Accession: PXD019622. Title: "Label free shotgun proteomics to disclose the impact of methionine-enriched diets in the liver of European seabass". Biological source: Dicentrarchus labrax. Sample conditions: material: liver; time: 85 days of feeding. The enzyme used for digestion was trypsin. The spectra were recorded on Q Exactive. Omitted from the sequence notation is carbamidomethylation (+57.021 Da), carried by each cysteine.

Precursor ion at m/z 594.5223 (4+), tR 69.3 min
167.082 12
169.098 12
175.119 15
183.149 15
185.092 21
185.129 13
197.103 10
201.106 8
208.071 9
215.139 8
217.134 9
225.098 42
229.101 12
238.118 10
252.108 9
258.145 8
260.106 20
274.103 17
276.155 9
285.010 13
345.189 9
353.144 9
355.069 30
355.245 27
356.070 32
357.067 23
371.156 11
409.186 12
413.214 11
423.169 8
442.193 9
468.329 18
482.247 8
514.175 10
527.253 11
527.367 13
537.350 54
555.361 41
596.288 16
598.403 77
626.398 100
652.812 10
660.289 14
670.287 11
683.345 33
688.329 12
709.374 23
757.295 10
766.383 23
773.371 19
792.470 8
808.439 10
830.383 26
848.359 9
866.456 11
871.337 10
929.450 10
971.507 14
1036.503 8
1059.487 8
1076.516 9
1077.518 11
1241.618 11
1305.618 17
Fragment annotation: 175.119 -> y1 +R, 409.186 -> y3 +SM[Oxidation], 660.289 -> y5 +NH, 773.371 -> y6 +L, 225.098 -> b2 +SH, 514.175 -> b4 +CE, 757.295 -> b6 +KD, 871.337 -> b7 +N, 345.189 -> y3-CH4SO, 482.247 -> y4-CH4SO, 596.288 -> y5-CH4SO, 709.374 -> y6-CH4SO, 808.439 -> y7-CH4SO, 971.507 -> y8-CH4SO, 197.103 -> a2
Sequence: SHCEKDNPLMQYVLNHSM[Oxidation]R, probability 90%
PTMs: oxidation on M18
Formula: C98H155N31O32S3
Theoretical neutral mass: 2374.0617 Da
Precursor error: -0.7 ppm
Precursor neutral mass: 2374.060 Da